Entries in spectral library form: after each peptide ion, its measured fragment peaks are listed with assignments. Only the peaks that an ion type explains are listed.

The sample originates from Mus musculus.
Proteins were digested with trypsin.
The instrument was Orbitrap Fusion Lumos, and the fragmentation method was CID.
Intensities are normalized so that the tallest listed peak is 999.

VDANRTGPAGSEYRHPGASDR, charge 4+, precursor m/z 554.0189
215.10 [56] b2
301.65 [271] y6(2+)
500.49 [124] y19(4+)
500.57 [98] y14(3+)
500.75 [128] y19(4+) M+1
500.91 [169] y14(3+) M+1
505.24 [109] y5
529.76 [115] y9(2+)
594.28 [71] y10(2+)
602.29 [63] y6
637.80 [80] y11(2+)
643.31 [122] y18(3+)
643.65 [178] y18(3+) M+1
666.31 [279] y12(2+)
666.99 [836] y19(3+)
680.32 [104] b20(3+)
701.83 [50] y13(2+)
705.33 [656] y20(3+)
705.67 [999] y20(3+) M+1
714.36 [78] b7
750.36 [56] y14(2+)
797.88 [96] b15-NH3(2+)
806.39 [359] b15(2+)
How sure: confident

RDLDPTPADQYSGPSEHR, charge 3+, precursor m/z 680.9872
284.13 [91] internal PAD
312.18 [118] y2
313.16 [63] y5(2+)
341.67 [71] y6(2+)
385.18 [94] y7(2+)
412.18 [155] internal PADQ
466.72 [75] y8(2+)
500.25 [845] b4
521.74 [80] y9-H2O(2+)
522.24 [179] y9-NH3(2+)
528.26 [57] y4
530.75 [113] y9(2+)
546.26 [49] b10-H2O(2+)
555.27 [82] b10(2+)
588.26 [78] y10(2+)
625.31 [316] y5
627.79 [80] b11-H2O(2+)
636.80 [320] b11(2+)
663.31 [120] y12-H2O(2+)
663.80 [91] y12-NH3(2+)
672.31 [373] y12(2+)
698.35 [845] b6
699.82 [64] b13-H2O(2+)
762.35 [97] y14-H2O(2+)
769.36 [999] y7
771.36 [876] y14(2+)
856.39 [49] b16-H2O(2+)
865.39 [59] b16(2+)
866.44 [161] b8
924.91 [96] b17-H2O(2+)
932.43 [382] y8
981.47 [341] b9
1060.49 [91] y9
1109.53 [301] b10
1175.51 [70] y10
1272.59 [107] b11
1343.60 [51] y12
1359.62 [49] b12
How sure: confident

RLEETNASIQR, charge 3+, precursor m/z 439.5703
252.15 [110] y4(2+)
287.67 [128] y5(2+)
303.18 [408] y2
344.69 [124] y6(2+)
363.18 [213] b6-H2O(2+)
372.19 [157] b6(2+)
398.70 [90] b7-H2O(2+)
407.71 [999] b7(2+)
416.26 [578] y3
433.57 [769] p-H2O(3+)
442.71 [132] b8-NH3(2+)
451.22 [388] b8(2+)
498.76 [254] b9-H2O(2+)
503.30 [994] y4
507.77 [93] b9(2+)
528.28 [178] b4
571.80 [119] b10(2+)
574.33 [342] y5
629.33 [173] b5
743.37 [264] b6
814.41 [109] b7
How sure: confident

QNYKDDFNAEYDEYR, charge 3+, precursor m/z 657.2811
338.18 [198] y2
373.16 [52] y5(2+)
467.23 [115] y3
473.20 [52] y7(2+)
504.71 [115] b8-NH3(2+)
513.22 [51] b8(2+)
530.22 [62] y8(2+)
534.27 [60] b4
539.74 [65] b9-H2O(2+)
540.23 [219] b9-NH3(2+)
548.74 [141] b9(2+)
582.25 [440] y4
603.76 [39] y9(2+)
604.26 [172] b10-H2O(2+)
604.75 [201] b10-NH3(2+)
613.26 [307] b10(2+)
651.28 [163] p-H2O(3+)
686.28 [60] b11-NH3(2+)
694.79 [109] b11(2+)
743.30 [96] b12-H2O(2+)
745.32 [999] y5
807.82 [146] b13-H2O(2+)
816.83 [58] b13(2+)
856.35 [35] y6-H2O
864.37 [96] y13(2+)
864.87 [123] y13(2+) M+1
874.36 [514] y6
894.37 [82] b7-NH3
911.39 [53] b7
945.40 [276] y7
1008.41 [123] b8-NH3
1059.44 [51] y8
1079.45 [66] b9-NH3
1208.49 [84] b10-NH3
How sure: confident

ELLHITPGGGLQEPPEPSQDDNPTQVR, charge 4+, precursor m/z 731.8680
274.19 [46] y2
300.68 [55] y5(2+)
503.30 [32] y4
510.27 [38] internal PGGGLQ
536.76 [34] y9(2+)
544.81 [102] b11(2+)
600.35 [226] y5
608.84 [183] b12(2+)
619.79 [32] y11-H2O(2+)
620.29 [47] y11-NH3(2+)
628.80 [124] y11(2+)
657.25 [34] internal PSQDDN
664.36 [72] b13-H2O(2+)
673.36 [873] b13(2+)
689.40 [55] b6-H2O
707.41 [148] b6
714.39 [64] y6
721.89 [35] b14(2+)
741.85 [63] y13(2+)
781.37 [197] y14-H2O(2+)
781.87 [240] y14-NH3(2+)
790.37 [999] y14(2+)
826.43 [30] b16-NH3(2+)
829.42 [37] y7
834.94 [210] b16(2+)
845.89 [37] y15-H2O(2+)
846.39 [64] y15-NH3(2+)
854.90 [191] y15(2+)
909.92 [40] y16-H2O(2+)
910.42 [58] y16-NH3(2+)
918.93 [141] y16(2+)
926.98 [33] b18(2+)
927.48 [44] b18(2+) M+1
944.45 [64] y8
975.53 [97] b10
1088.61 [135] b11
1106.04 [40] b21(2+)
1163.06 [90] b22(2+)
1216.67 [46] b12
1345.72 [242] b13
How sure: confident